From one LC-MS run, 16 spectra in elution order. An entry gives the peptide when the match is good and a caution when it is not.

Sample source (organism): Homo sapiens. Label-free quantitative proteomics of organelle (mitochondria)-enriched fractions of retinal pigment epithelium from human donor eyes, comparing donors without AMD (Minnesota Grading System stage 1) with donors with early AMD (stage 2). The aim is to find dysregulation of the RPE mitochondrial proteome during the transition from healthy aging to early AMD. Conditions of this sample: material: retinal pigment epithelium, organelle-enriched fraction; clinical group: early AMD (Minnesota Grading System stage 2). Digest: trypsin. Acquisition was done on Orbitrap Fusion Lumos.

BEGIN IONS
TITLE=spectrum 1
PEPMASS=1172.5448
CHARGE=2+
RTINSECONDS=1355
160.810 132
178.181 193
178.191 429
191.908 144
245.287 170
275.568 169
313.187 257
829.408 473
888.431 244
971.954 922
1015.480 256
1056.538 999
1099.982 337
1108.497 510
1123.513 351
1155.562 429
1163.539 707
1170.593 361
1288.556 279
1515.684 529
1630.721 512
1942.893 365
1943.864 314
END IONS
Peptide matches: {"VSQSPSKDSEENPATEERPEK": "90%"}
Monoisotopic mass: 2343.0826 Da
Precursor error: -3.2 ppm
Matched intensity: 65%
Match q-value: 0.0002
Labelled peaks:
m/z 1056.538: y9
m/z 971.954: y17^2
m/z 1163.539: p-H2O^2
m/z 1515.684: y13
m/z 1630.721: y14
m/z 829.408: b8
m/z 1942.893: y17
m/z 1170.593: y10
m/z 1288.556: b12
m/z 313.187: internal PSK
m/z 1015.480: y18^2
m/z 888.431: y7

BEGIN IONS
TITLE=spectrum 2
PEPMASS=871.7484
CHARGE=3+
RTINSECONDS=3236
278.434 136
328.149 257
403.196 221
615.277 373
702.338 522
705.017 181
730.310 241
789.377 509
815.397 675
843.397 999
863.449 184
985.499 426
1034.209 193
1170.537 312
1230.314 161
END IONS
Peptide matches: {"RDDGQASIPTEISGNSPVSPNTQDK": "90%"}
Monoisotopic mass: 2612.2314 Da
Precursor error: -3.1 ppm
Matched intensity: 73%
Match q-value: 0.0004
Labelled peaks:
m/z 843.397: b8
m/z 815.397: a8
m/z 702.338: y6
m/z 789.377: y7
m/z 985.499: y9
m/z 1170.537: b11
m/z 328.149: internal PTE
m/z 730.310: b7

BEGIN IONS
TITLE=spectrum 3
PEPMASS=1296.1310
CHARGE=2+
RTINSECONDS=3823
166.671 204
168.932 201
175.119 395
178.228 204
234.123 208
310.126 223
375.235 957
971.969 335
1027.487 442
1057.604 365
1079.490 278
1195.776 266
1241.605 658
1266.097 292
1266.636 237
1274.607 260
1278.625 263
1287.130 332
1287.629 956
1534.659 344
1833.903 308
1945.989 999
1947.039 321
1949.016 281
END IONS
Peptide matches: {"GVC[Carbamidomethyl]PC[Carbamidomethyl]SGEGVTHHRPPLLFDLSR": "60%"}
Labelled peaks:
m/z 375.235: y3
m/z 1287.629: p-NH3^2
m/z 175.119: y1
m/z 1057.604: y9
m/z 1534.659: b14
m/z 1287.130: p-H2O^2

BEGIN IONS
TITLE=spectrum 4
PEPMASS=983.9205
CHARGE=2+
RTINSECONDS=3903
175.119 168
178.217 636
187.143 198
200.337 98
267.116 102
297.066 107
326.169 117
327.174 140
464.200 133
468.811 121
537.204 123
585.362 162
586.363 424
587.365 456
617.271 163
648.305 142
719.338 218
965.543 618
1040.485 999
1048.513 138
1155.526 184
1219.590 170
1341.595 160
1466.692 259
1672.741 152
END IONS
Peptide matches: {"YMTETWDPSHAPDNFR": "90%"}
Monoisotopic mass: 1965.8316 Da
Precursor error: -2.6 ppm
Matched intensity: 34%
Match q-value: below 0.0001
Labelled peaks:
m/z 1040.485: y9
m/z 719.338: y6
m/z 1155.526: y10
m/z 175.119: y1
m/z 1341.595: y11
m/z 1672.741: y14
m/z 648.305: y5
m/z 267.116: a2

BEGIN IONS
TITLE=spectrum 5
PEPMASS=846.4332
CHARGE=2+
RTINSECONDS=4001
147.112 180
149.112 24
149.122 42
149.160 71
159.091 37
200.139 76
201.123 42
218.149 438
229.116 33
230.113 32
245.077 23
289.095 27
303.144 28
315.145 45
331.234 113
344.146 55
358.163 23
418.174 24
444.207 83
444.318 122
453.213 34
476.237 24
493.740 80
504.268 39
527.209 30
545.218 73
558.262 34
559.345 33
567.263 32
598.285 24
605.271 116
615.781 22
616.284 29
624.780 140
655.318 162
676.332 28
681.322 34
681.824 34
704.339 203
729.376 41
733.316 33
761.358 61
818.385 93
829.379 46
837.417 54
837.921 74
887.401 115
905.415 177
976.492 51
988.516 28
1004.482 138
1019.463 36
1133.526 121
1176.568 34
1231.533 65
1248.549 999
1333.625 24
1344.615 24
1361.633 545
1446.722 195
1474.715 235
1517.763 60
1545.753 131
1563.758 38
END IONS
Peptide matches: {"RTMSEVGGSVEDLIAK": "99%"}
Monoisotopic mass: 1690.8560 Da
Precursor error: -2.4 ppm
Matched intensity: 83%
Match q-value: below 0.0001
Labelled peaks:
m/z 1248.549: b12
m/z 1361.633: b13
m/z 218.149: y2
m/z 1474.715: b14
m/z 704.339: b6
m/z 1446.722: a14
m/z 147.112: y1
m/z 905.415: b9
m/z 624.780: b12^2
m/z 1004.482: b10
m/z 1545.753: b15
m/z 444.318: y4
m/z 1133.526: b11
m/z 605.271: b5
m/z 887.401: b9-H2O
m/z 331.234: y3
m/z 818.385: b8
m/z 444.207: b9-H2O^2
m/z 493.740: b10-H2O^2
m/z 200.139: y2-H2O
m/z 837.921: p-NH3^2
m/z 1231.533: b12-NH3
m/z 761.358: b7
m/z 1517.763: y15-H2O
m/z 344.146: internal VED
m/z 976.492: a10
m/z 201.123: y2-NH3
m/z 681.824: b13^2 M+1
m/z 453.213: b9^2
m/z 681.322: b13^2
m/z 558.262: b11-H2O^2
m/z 229.116: internal EV
m/z 559.345: y5
m/z 567.263: b11^2
m/z 616.284: b12-H2O^2 M+1
m/z 1344.615: b13-NH3
m/z 358.163: internal EDL
m/z 245.077: internal ED
m/z 615.781: b12-H2O^2

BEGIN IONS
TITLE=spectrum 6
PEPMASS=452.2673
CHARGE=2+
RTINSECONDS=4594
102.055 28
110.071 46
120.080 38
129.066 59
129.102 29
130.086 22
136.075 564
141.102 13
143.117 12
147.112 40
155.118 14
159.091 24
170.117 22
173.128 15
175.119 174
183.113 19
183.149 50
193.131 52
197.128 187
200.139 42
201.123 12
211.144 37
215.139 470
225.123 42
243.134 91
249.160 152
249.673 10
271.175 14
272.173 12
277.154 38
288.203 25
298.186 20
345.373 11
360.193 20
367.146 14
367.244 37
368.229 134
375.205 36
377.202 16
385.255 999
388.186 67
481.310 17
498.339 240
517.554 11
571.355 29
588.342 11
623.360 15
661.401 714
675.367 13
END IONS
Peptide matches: {"EIYLPIR": "99%"}
Monoisotopic mass: 902.5226 Da
Precursor error: -2.8 ppm
Matched intensity: 82%
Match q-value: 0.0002
Labelled peaks:
m/z 385.255: y3
m/z 661.401: y5
m/z 136.075: immonium Y
m/z 215.139: a2
m/z 498.339: y4
m/z 175.119: y1
m/z 249.160: internal IY-CO
m/z 368.229: y3-NH3
m/z 243.134: b2
m/z 388.186: b3-H2O
m/z 183.149: internal LP-CO
m/z 225.123: b2-H2O
m/z 277.154: internal IY
m/z 211.144: internal LP
m/z 367.244: y3-H2O
m/z 102.055: a1
m/z 288.203: y2
m/z 481.310: y4-NH3
m/z 271.175: y2-NH3
m/z 249.673: y4^2

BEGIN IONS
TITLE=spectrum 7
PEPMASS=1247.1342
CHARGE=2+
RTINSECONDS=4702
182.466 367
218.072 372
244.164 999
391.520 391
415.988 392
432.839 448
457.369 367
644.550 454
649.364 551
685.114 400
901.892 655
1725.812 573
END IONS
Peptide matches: {"LGQEEVEEERGPAMAVSPLGAVPK": "60%"}
Labelled peaks:
m/z 244.164: y2
m/z 1725.812: b16

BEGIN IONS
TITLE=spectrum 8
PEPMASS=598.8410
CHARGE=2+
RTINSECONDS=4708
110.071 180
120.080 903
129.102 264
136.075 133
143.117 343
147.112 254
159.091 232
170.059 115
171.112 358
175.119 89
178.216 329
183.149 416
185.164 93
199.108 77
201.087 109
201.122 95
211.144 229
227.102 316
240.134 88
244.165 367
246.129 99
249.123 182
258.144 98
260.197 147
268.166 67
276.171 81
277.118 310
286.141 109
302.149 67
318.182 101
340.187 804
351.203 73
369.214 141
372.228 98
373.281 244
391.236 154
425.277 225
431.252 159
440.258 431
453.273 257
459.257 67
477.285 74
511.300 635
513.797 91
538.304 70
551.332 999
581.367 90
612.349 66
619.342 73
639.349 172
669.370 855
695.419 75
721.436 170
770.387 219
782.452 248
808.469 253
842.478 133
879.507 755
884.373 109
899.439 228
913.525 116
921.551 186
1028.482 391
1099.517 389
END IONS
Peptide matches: {"LGFPIGTPAPAR": "99%"}
Monoisotopic mass: 1195.6713 Da
Precursor error: -3.3 ppm
Matched intensity: 35%
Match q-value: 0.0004
Labelled peaks:
m/z 120.080: immonium F
m/z 669.370: y7
m/z 879.507: y9
m/z 511.300: y5
m/z 440.258: y9^2
m/z 171.112: b2
m/z 143.117: a2
m/z 782.452: y8
m/z 431.252: y9-H2O^2
m/z 369.214: internal PIGT
m/z 318.182: b3
m/z 513.797: y10^2
m/z 175.119: y1
m/z 240.134: internal APA
m/z 268.166: internal PIG
m/z 302.149: internal GFP
m/z 612.349: y6
Further peaks fit a co-eluting peptide: VAEEMTFFPK, 2+, precursor 599.79. Ions: y1 147.112, y2 244.165, y3 391.236, y4 538.304, y5 639.349, y6 770.387, y7 899.439, y8 1028.482, y9 1099.517

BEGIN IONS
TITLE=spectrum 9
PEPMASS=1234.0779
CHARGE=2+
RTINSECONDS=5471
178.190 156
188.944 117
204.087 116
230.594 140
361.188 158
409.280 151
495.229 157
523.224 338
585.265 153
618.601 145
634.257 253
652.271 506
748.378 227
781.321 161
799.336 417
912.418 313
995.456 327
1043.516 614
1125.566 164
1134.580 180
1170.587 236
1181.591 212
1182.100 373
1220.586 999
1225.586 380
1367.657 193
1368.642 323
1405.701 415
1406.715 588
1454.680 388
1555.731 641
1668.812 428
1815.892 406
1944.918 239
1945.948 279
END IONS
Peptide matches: {"EANAHEFITSFPEGYNTVVGER": "90%"}
Monoisotopic mass: 2466.1452 Da
Precursor error: -1.6 ppm
Matched intensity: 54%
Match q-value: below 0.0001
Labelled peaks:
m/z 1220.586: y11
m/z 1555.731: y14
m/z 652.271: b6
m/z 1668.812: y15
m/z 799.336: b7
m/z 1815.892: y16
m/z 1454.680: y13
m/z 523.224: b5
m/z 995.456: b9-H2O
m/z 912.418: b8
m/z 634.257: b6-H2O
m/z 1944.918: y17
m/z 1367.657: y12
m/z 781.321: b7-H2O
m/z 361.188: y3
m/z 495.229: a5

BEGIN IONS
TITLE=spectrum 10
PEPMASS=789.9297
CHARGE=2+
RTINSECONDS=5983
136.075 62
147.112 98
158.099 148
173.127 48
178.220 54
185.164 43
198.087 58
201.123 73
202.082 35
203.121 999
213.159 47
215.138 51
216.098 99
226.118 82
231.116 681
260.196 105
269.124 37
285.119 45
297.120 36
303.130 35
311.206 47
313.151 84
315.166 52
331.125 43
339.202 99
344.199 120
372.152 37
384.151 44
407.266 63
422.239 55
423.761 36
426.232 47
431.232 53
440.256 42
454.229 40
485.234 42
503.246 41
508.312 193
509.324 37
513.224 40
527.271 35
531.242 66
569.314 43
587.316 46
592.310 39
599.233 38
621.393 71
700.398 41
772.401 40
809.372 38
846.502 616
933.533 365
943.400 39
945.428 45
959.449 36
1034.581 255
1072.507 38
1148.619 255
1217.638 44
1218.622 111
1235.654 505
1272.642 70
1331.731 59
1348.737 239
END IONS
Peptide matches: {"MVLSNTSPQITFLK": "99%"}
Monoisotopic mass: 1577.8487 Da
Precursor error: -2.4 ppm
Matched intensity: 82%
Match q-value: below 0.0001
Labelled peaks:
m/z 203.121: a2
m/z 231.116: b2
m/z 846.502: y7
m/z 1235.654: y11
m/z 933.533: y8
m/z 1148.619: y10
m/z 1034.581: y9
m/z 1348.737: y12
m/z 508.312: y4
m/z 344.199: b3
m/z 1218.622: y11-NH3
m/z 260.196: y2
m/z 216.098: internal NT
m/z 339.202: internal PQI
m/z 147.112: y1
m/z 313.151: internal SPQ
m/z 226.118: internal PQ
m/z 201.123: internal LS
m/z 621.393: y5
m/z 407.266: y3
m/z 1331.731: y12-NH3
m/z 198.087: internal NT-H2O
m/z 431.232: b4
m/z 315.166: internal LSN
m/z 215.138: internal IT
m/z 173.127: internal LS-CO
m/z 426.232: internal SPQI
m/z 213.159: internal VL
m/z 587.316: internal PQITF
m/z 285.119: internal SNT-H2O
m/z 1217.638: y11-H2O
m/z 185.164: internal VL-CO
m/z 700.398: internal PQITFL
m/z 423.761: y7^2
m/z 303.130: internal SNT
m/z 202.082: internal SN
m/z 527.271: b5-H2O

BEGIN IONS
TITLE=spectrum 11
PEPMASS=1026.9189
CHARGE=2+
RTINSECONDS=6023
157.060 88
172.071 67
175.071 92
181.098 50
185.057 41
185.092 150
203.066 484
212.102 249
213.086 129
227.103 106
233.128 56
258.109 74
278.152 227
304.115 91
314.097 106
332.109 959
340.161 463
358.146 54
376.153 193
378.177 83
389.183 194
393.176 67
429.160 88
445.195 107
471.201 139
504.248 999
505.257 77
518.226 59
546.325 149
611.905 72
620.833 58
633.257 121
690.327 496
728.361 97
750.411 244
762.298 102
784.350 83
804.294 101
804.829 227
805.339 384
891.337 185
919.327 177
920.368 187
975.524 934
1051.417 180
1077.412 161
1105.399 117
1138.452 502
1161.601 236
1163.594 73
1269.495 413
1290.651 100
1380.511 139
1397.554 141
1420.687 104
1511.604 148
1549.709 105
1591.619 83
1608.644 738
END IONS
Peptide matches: {"SDELPNQMSMDDWPEMK": "99%"}
Monoisotopic mass: 2051.8275 Da
Precursor error: -2.1 ppm
Matched intensity: 61%
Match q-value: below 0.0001
Labelled peaks:
m/z 504.248: y4
m/z 332.109: b3
m/z 1608.644: y13
m/z 1138.452: y9
m/z 690.327: y5
m/z 203.066: b2
m/z 340.161: internal PNQ
m/z 1269.495: y10
m/z 212.102: internal PN
m/z 278.152: y2
m/z 804.829: y13^2
m/z 389.183: y3-H2O
m/z 920.368: y7
m/z 1051.417: y8
m/z 1511.604: y12
m/z 1397.554: y11
m/z 1380.511: y11-NH3
m/z 471.201: internal PNQM
m/z 445.195: b4
m/z 227.103: internal PE
m/z 314.097: b3-H2O
m/z 175.071: a2
m/z 304.115: a3
m/z 1591.619: y13-NH3
m/z 784.350: b7
m/z 185.057: b2-H2O
Further peaks fit a co-eluting peptide: DPYQEEEWPQGFGQLTK, 2+, precursor 1026.47. Ions: b2 213.086, b3 376.153, y5 546.325, y7 750.411, b6 762.298, b7 891.337, y9 975.524, b8 1077.412, y10 1161.601, y11 1290.651

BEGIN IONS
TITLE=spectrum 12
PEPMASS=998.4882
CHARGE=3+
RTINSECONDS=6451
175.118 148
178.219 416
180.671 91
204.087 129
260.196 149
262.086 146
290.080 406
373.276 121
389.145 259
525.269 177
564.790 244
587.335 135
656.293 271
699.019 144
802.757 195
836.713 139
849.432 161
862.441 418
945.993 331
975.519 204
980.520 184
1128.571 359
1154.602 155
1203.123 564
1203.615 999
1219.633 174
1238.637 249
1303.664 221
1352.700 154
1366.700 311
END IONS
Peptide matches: {"C[Carbamidomethyl]EVEAPGPVHVYWLLDGAPVQDTERR": "90%"}
Monoisotopic mass: 2992.4501 Da
Precursor error: -2.5 ppm
Matched intensity: 48%
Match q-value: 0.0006
Labelled peaks:
m/z 1203.615: y21^2 M+1
m/z 1203.123: y21^2
m/z 290.080: b2
m/z 1128.571: y10
m/z 389.145: b3
m/z 1238.637: y22^2
m/z 564.790: y10^2
m/z 1154.602: y20^2
m/z 1352.700: y24^2
m/z 175.118: y1
m/z 262.086: a2

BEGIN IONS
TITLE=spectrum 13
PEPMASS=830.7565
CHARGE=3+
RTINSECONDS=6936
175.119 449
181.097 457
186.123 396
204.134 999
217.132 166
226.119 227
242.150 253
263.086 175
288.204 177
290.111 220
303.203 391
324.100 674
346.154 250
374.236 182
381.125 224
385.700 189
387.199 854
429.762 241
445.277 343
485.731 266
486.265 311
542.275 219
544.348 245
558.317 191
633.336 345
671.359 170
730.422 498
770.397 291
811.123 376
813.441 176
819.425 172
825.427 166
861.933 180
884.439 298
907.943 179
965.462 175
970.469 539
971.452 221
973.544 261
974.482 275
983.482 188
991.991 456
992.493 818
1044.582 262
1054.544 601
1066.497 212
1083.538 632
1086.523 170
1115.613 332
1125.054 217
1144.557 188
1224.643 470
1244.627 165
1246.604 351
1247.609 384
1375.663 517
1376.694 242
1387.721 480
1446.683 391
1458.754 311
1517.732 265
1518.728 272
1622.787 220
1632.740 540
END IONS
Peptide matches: {"LQDNVREDLYEAADKWVAAVGK": "99%"}
Monoisotopic mass: 2489.2551 Da
Precursor error: -3.0 ppm
Matched intensity: 44%
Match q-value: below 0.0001
Labelled peaks:
m/z 204.134: y2
m/z 1083.538: b9
m/z 1632.740: b14
m/z 970.469: b8
m/z 1375.663: b11
m/z 730.422: y7
m/z 186.123: y2-H2O
m/z 303.203: y3
m/z 1446.683: b12
m/z 1247.609: b10 M+1
m/z 1246.604: b10
m/z 445.277: y5
m/z 1115.613: y11
m/z 1518.728: b13 M+1
m/z 485.731: b8^2
m/z 1517.732: b13
m/z 1044.582: y10
m/z 973.544: y9
m/z 242.150: b2
m/z 544.348: y6
m/z 429.762: y8^2
m/z 542.275: b9^2
m/z 1125.054: y20^2
m/z 558.317: y11^2
m/z 374.236: y4
m/z 965.462: b16-NH3^2
Further peaks fit a co-eluting peptide: YC[Carbamidomethyl]GKPYTYAYGLGLNHFVPDR, 3+, precursor 831.06. Ions: y1 175.119, b2 324.100, b3 381.125, y3 387.199, y4 486.265, y5 633.336, y6 770.397, y7 884.439, y9 1054.544, y11 1224.643, y13 1458.754

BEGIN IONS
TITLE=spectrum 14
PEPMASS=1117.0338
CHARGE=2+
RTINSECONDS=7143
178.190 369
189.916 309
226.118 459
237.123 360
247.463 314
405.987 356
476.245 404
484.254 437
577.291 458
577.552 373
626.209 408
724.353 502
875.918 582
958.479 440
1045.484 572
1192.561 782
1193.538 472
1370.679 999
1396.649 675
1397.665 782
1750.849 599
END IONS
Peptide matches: {"LAQGNPQQGFFSSFFTSNQK": "90%"}
Monoisotopic mass: 2232.0600 Da
Precursor error: -3.1 ppm
Matched intensity: 52%
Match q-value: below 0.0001
Labelled peaks:
m/z 1192.561: y10
m/z 1397.665: y12 M+1
m/z 1396.649: y12
m/z 1045.484: y9
m/z 724.353: y6
m/z 226.118: internal PQ
m/z 577.291: y5
m/z 958.479: y8
m/z 484.254: b5
m/z 476.245: y4

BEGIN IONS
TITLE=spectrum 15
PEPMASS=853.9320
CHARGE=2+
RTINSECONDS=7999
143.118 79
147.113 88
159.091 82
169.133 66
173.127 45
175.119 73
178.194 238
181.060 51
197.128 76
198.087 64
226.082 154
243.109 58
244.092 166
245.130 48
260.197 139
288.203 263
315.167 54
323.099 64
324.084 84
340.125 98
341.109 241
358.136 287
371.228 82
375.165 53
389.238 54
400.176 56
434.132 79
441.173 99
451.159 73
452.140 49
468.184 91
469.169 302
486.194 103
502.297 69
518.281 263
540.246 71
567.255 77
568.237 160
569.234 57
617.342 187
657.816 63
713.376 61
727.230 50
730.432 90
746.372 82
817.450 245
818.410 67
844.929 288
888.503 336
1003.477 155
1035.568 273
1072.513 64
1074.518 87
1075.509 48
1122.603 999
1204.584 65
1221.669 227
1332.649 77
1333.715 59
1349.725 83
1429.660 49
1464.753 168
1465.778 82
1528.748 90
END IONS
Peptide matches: {"QNDQVSFASLVEELK": "99%"}
Monoisotopic mass: 1705.8523 Da
Precursor error: -1.7 ppm
Matched intensity: 61%
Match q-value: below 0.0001
Labelled peaks:
m/z 1122.603: y10
m/z 888.503: y8
m/z 469.169: b4-NH3
m/z 844.929: p-H2O^2
m/z 358.136: b3
m/z 1035.568: y9
m/z 518.281: y4
m/z 341.109: b3-NH3
m/z 1221.669: y11
m/z 1464.753: y13
m/z 244.092: internal DQ
m/z 568.237: b5-NH3
m/z 226.082: b2-NH3
m/z 260.197: y2
m/z 486.194: b4
m/z 340.125: b3-H2O
m/z 468.184: b4-H2O
m/z 730.432: y6
m/z 147.113: y1
m/z 1349.725: y12
m/z 371.228: y3-H2O
m/z 567.255: b5-H2O
m/z 1072.513: b10-H2O
m/z 243.109: b2
m/z 389.238: y3
m/z 315.167: internal QVS
m/z 1429.660: b13-H2O

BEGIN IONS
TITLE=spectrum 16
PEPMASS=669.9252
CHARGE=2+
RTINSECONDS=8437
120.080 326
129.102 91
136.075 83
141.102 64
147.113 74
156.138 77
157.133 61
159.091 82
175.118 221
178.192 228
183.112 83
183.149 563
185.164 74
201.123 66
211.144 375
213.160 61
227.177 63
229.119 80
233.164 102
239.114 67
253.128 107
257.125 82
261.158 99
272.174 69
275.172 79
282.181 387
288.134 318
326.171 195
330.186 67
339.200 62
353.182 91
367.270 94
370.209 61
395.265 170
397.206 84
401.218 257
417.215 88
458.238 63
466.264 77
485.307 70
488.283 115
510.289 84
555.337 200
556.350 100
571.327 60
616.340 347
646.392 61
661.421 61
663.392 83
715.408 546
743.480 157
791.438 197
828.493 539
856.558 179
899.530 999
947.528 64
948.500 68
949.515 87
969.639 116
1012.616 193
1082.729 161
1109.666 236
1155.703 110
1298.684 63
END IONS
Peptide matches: {"QQLLLTLLLQR": "90%"}
Monoisotopic mass: 1337.8395 Da
Precursor error: -2.7 ppm
Matched intensity: 13%
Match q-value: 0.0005
Labelled peaks:
m/z 175.118: y1
m/z 856.558: y7
m/z 1082.729: y9
m/z 743.480: y6
m/z 969.639: y8
m/z 353.182: b3-NH3
m/z 257.125: b2
m/z 466.264: b4-NH3
m/z 239.114: b2-H2O
m/z 661.421: p-NH3^2
m/z 370.209: b3
Further peaks fit a co-eluting peptide: IDPLALVQAIER, 2+, precursor 669.39. Ions: b2 229.119, b3 326.171, y4 488.283, b5 510.289, y5 616.340, y6 715.408, y7 828.493, y8 899.530, y9 1012.616, y10 1109.666